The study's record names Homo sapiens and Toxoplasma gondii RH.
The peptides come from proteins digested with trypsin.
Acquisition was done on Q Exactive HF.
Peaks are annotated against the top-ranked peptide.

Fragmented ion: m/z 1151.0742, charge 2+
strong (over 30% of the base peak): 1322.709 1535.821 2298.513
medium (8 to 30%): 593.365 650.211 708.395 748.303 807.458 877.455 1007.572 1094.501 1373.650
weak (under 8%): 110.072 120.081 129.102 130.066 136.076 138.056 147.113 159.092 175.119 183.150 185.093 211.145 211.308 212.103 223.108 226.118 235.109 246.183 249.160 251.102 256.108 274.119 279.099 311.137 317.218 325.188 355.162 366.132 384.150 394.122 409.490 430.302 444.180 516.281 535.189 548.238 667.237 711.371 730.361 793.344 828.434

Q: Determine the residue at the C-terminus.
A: K = lysine.

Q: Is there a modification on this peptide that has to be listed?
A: No, there is none to report.

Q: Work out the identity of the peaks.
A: 147.11 (y(1)), 246.18 (y(2)), 317.22 (y(3)), 430.30 (y(4)), 593.37 (y(5)), 708.40 (y(6)), 807.46 (y(7)), 1007.57 (y(9)), 1322.71 (y(12)), 1535.82 (y(14)), 274.12 (b(2)), 667.24 (b(5)), 129.10 (y(1)-H2O), 256.11 (b(2)-H2O), 748.30 (b(6)-H2O), 223.11 (int(SY-CO)), 251.10 (int(SY)), 279.10 (int(YD)), 366.13 (int(SYD)), 394.12 (int(YDD)), 136.08 (Imm-Y), 159.09 (Imm-W)

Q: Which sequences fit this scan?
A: WSYDDVNVSDLSLVDYIAVK
Est. probability: 99%

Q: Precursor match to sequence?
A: The error is +5.5 ppm, given a calculated m/z of 1151.0679.

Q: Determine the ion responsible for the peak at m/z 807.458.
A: The signal at m/z 807.458 is annotated y(7): the last 7 residues (VDYIAVK), charge 1+.

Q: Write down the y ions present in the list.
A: y1, y2, y3, y4, y5, y6, y7, y9, y12 and y14.